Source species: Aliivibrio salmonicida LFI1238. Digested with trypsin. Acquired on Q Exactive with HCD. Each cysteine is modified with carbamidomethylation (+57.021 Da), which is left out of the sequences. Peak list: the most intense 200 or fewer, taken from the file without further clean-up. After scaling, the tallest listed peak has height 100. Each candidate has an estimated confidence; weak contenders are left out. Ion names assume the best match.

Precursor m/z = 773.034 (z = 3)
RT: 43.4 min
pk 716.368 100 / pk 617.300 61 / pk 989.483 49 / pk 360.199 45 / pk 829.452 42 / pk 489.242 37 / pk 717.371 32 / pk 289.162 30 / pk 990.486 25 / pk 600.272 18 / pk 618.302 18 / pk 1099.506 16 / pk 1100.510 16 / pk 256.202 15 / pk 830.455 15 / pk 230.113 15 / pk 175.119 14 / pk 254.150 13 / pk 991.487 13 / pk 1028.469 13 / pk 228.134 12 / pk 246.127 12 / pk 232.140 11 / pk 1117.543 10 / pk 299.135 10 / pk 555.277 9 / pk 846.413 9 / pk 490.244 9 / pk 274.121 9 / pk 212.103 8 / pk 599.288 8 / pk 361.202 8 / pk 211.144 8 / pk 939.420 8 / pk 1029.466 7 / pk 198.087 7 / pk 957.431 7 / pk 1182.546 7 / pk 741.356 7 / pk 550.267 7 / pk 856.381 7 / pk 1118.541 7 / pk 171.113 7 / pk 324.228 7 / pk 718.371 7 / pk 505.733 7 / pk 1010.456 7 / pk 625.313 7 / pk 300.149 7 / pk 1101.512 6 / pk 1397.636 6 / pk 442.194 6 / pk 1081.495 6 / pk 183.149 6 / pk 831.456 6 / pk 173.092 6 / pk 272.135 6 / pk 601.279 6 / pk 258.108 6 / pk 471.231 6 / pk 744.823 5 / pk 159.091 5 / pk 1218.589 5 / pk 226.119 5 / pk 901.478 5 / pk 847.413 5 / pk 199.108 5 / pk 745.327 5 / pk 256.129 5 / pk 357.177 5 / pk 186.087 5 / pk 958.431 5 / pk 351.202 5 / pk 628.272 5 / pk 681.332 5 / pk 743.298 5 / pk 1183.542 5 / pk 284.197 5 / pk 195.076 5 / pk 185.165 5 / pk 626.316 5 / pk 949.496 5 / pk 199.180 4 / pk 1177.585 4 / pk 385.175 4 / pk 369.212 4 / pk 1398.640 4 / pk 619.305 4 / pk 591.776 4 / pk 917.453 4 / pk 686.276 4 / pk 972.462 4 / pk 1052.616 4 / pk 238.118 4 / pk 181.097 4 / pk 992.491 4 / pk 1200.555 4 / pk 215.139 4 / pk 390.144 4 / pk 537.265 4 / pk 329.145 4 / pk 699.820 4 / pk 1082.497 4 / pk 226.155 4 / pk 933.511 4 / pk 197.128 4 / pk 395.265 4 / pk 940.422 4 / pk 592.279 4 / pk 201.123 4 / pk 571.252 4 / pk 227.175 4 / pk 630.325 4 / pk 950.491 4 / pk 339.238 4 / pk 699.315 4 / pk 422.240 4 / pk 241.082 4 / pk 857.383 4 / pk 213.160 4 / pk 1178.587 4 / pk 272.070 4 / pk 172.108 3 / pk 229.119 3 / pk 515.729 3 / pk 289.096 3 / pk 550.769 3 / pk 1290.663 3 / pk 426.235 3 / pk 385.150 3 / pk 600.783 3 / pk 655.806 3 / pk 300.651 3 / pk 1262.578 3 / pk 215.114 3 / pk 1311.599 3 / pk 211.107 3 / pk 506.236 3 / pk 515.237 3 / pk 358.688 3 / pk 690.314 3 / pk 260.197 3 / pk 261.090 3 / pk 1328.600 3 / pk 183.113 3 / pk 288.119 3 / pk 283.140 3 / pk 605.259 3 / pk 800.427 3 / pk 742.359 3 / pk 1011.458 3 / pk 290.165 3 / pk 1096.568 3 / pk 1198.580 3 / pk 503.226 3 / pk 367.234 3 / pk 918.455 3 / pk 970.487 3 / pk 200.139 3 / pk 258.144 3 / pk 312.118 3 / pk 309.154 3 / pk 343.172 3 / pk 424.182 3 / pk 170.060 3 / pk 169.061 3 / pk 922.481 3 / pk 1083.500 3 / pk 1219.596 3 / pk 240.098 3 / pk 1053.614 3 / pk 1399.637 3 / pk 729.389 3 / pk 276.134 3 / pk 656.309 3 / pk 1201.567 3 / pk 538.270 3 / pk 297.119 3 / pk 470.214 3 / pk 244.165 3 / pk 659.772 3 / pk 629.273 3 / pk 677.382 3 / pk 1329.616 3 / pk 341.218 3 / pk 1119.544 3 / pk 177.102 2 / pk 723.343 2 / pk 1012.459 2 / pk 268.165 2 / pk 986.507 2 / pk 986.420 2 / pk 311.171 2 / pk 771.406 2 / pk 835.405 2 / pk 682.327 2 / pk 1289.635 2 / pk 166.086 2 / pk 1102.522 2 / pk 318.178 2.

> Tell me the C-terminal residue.
R, arginine.

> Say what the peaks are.
y7 716.368, y6 617.300, y9 989.483, y4 360.199, y8 829.452, y5 489.242, y7 13C 717.371, y3 289.162, y9 13C 990.486, y6-NH3 600.272, y6 13C 618.302, b11 1099.506, b11 13C 1100.510, y8 13C 830.455, int(TQ) 230.113, y1 175.119, y9 13C2 991.487, b10 1028.469, int(VQ) 228.134, int(CI-CO) 246.127, y2 232.140, y10 1117.543, b6 555.277, y5 13C 490.244, int(CI) 274.121, int(TQ-H2O) 212.103, y6-H2O 599.288, y4 13C 361.202, b9-H2O 939.420, b10 13C 1029.466, b9 957.431, b12-H2O 1182.546, b7 741.356, y10-H2O++ 550.267, b8 856.381, y10 13C 1118.541, b2 171.113, y7 13C2 718.371, b10-H2O 1010.456, y6-H2O++ 300.149, b11 13C2 1101.512, b11-H2O 1081.495, y8 13C2 831.456, int(TA) 173.092, y3-NH3 272.135, y6-NH3 13C 601.279, int(QE) 258.108, y5-H2O 471.231, immonium W 159.091, y11 1218.589, int(PT) 199.108, int(GPT) 256.129, int(VQE) 357.177, int(AGG) 186.087, b9 13C 958.431, b4-H2O 351.202, b12-H2O 13C 1183.542, int(IV-CO) 185.165, b4 369.212, y6 13C2 619.305, int(PTGEWD) 686.276, y9-NH3 972.462, int(GPT-H2O) 238.118, int(PT-H2O) 181.097, y9 13C3 992.491, b12 1200.555, int(TQC) 390.144, b6-H2O 537.265, int(QEA) 329.145, b11-H2O 13C 1082.497, b9-H2O 13C 940.422, int(PTGEW) 571.252, b8 13C 857.383, int(IV) 213.160, int(QC) 289.096, y10-H2O++ 13C 550.769, b5 426.235, y6-H2O++ 13C 300.651, y2-NH3 215.114, y7++ 358.688, b13 1328.600, int(TGE) 288.119, b7 13C 742.359, b10-H2O 13C 1011.458, y3 13C 290.165, int(TQCI) 503.226, int(VQ-CO) 200.139, y6++ 309.154, y4-NH3 343.172, b11-H2O 13C2 1083.500, y11 13C 1219.596, int(QE-H2O) 240.098, b12 13C 1201.567, b6-H2O 13C 538.270, a4 341.218, y10 13C2 1119.544, b7-H2O 723.343, b10-H2O 13C2 1012.459, b3 268.165, y12 1289.635, b11 13C3 1102.522

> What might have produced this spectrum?
* LGPTGEWDTAATQCIVQEAGGR	0.99